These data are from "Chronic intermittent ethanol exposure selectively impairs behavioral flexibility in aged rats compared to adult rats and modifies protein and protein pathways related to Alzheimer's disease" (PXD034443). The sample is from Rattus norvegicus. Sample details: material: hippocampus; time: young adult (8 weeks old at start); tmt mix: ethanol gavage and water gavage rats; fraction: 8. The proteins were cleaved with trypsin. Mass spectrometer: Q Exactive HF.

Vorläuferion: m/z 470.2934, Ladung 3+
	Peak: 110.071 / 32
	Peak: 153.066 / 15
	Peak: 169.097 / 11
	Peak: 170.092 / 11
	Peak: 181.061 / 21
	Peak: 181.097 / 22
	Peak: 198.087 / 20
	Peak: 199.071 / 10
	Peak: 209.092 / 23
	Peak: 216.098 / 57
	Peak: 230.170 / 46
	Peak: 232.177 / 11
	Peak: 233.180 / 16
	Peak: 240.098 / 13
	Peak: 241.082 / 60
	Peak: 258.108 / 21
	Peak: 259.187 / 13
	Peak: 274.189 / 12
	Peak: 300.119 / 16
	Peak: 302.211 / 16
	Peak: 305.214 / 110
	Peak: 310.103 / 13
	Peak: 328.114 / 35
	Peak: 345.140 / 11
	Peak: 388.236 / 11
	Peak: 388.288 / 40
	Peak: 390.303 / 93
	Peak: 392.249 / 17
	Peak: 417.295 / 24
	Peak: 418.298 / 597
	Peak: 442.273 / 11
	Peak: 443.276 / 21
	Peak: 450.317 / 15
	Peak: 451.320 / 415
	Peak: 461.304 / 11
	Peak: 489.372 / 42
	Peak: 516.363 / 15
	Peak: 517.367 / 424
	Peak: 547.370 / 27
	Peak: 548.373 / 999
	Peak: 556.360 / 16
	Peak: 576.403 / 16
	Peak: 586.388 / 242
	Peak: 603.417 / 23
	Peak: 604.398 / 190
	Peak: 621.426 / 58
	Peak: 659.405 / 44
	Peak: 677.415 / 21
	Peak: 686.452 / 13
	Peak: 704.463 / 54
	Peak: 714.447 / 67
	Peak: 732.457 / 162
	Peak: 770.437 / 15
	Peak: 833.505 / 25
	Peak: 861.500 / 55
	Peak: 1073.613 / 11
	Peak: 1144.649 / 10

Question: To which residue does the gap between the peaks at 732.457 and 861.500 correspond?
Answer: The spacing of 129.043 matches glutamate (E), whose residue mass is 129.043.

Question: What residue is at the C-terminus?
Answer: Lysine, K.

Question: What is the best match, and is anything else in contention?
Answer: (+304.21)-LVSQEPK(+304.21)
Estimated probability: 0.99

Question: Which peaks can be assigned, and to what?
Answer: 548.373 y2 | 418.298 b1 | 517.367 b2 | 451.320 y1 | 586.388 b3-H2O | 604.398 b3 | 732.457 b4 | 305.214 cleaved tag | 390.303 a1 | 714.447 b4-H2O | 216.098 internal SQ | 861.500 b5 | 704.463 a4 | 659.405 y3-H2O | 489.372 a2 | 833.505 a5 | 677.415 y3 | 258.108 internal QE | 198.087 internal SQ-H2O | 576.403 a3 | 240.098 internal QE-H2O | 345.140 internal SQE

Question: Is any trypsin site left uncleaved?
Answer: None.

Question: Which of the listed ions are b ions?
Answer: b1, b2, b3, b4 and b5.